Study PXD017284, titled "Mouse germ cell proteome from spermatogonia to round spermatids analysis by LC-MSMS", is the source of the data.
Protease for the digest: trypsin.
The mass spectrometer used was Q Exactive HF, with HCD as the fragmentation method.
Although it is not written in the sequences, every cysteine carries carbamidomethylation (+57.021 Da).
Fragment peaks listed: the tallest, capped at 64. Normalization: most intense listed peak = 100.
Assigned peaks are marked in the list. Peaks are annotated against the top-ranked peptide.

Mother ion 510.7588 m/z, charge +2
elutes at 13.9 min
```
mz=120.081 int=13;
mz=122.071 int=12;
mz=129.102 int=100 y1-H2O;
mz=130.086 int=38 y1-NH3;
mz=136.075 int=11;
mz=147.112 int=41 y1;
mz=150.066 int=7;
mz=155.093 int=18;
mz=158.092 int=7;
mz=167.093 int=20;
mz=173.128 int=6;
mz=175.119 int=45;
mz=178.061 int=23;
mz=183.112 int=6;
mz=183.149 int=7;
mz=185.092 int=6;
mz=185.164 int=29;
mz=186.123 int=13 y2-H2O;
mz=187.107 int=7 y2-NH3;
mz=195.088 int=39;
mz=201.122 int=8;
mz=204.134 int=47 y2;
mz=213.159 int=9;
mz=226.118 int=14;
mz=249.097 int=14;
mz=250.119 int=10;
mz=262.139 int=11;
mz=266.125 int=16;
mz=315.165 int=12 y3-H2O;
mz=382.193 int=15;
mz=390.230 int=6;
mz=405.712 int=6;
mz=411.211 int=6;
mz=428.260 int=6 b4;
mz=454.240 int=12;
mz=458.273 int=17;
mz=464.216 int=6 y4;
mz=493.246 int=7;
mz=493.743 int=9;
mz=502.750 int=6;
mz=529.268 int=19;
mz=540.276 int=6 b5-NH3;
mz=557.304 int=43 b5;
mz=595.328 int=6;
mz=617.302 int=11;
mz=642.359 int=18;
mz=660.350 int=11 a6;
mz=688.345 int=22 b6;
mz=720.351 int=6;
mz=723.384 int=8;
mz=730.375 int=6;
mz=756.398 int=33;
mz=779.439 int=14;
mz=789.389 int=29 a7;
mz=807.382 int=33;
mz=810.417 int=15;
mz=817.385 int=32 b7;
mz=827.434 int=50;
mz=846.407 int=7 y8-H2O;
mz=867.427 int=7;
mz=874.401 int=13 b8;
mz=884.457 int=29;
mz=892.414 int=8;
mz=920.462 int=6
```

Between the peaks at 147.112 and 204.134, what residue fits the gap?
For a gap of 57.022, the match is glycine (G), with residue mass 57.021.

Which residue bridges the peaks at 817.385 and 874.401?
Delta = 57.016; match: glycine (G) (residue mass 57.021).

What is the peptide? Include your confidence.
RVTAEMEGK
Estimated confidence: very strong, 99%
Further peaks fit a co-eluting peptide: DPSGAHPSVR, 2+, precursor 511.75. Ions: y1 175.119, y4 458.273, y5 595.328, y7 723.384, y8 810.417